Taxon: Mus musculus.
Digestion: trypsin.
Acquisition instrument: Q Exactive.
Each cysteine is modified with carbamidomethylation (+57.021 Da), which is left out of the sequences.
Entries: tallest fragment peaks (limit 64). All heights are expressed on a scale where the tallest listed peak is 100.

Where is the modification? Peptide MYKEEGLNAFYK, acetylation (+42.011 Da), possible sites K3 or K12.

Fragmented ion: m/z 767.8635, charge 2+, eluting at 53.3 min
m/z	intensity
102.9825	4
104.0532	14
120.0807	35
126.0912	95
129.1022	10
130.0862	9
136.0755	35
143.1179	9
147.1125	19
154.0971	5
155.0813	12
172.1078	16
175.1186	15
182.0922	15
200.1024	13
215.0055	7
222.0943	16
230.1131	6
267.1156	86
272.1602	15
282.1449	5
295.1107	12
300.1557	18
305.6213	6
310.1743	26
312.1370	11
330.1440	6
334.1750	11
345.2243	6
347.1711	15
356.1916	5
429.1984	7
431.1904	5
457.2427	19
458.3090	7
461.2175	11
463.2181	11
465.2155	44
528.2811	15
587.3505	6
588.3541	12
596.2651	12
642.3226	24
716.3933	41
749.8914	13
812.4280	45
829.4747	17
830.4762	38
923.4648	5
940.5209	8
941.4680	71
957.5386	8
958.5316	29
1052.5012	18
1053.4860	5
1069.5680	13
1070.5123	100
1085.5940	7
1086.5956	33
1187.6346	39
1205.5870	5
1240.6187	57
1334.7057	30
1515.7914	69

Localization to K3 is in line with y7 at 812.4280, y8 at 941.4680 and y9 at 1070.5123; localization to K12 is not. The peptide is MYK(+42.01)EEGLNAFYK, with the modification on K3.

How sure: very high, 99%
Peak labels:
1070.51  y9
126.09  imm(K(ac)-17)
267.12  a2
941.47  y8
1240.62  y10
812.43  y7
465.22  b3
120.08  imm(F)
136.08  imm(Y)
310.17  y2
642.32  y5
147.11  y1
457.24  y3
1052.50  y9-18
300.16  internal K(+42.01)E
528.28  y4
272.16  internal K(+42.01)E-28
104.05  imm(M)
295.11  b2
334.18  internal YK(+42.01)
463.22  internal YK(+42.01)E
129.10  y1-18
143.12  imm(K(ac))
130.09  y1-17
429.20  internal K(+42.01)EE
356.19  internal GLNA
282.14  internal K(+42.01)E-18
923.46  y8-18
1053.49  y9-17